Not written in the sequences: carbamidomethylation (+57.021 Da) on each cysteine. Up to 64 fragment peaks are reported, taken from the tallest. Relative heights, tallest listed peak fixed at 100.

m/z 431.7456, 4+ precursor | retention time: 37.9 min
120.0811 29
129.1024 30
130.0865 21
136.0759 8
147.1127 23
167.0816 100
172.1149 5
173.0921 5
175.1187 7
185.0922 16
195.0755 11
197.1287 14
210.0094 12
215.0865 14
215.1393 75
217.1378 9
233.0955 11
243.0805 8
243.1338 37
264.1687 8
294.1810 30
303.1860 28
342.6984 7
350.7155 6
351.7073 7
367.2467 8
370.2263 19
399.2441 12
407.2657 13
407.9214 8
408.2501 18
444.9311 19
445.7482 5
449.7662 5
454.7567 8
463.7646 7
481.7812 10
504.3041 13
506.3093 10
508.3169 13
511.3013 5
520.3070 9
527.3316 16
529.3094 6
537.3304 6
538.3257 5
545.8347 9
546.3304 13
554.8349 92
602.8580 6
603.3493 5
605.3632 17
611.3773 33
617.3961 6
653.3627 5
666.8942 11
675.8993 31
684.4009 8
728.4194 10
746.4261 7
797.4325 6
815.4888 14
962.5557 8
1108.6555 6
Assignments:
147.1127 → y1
294.1810 → y2
407.2657 → y3
508.3169 → y4
605.3632 → y5
303.1860 → y5++
449.7662 → y7++
506.3093 → y8++
1108.6555 → y9
554.8349 → y9++
370.2263 → y9+++
611.3773 → y10++
407.9214 → y10+++
675.8993 → y11++
129.1024 → y1-H2O
130.0865 → y1-NH3
545.8347 → y9-H2O++
602.8580 → y10-NH3++
666.8942 → y11-H2O++
243.0805 → b2-H2O
233.0955 → a2
197.1287 → int. TL-H2O
215.1393 → int. TL
243.1338 → int. IE
367.2467 → int. PLR
504.3041 → int. PLRH
120.0811 → imm F
Putative peptide: EMIELPLRHPTLFK (prob. 99%)
Mods: none | Formula: C80H130N20O20S | Source protein: Cell division protein CDC48CY (TGGT1_273090, A0A125YX44) | Location: 224-237 | Taxon: Toxoplasma gondii

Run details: Sampled organism(s): Toxoplasma gondii GT1. The sample: material: tachyzoites. Digestion: trypsin. Instrument used: Q Exactive.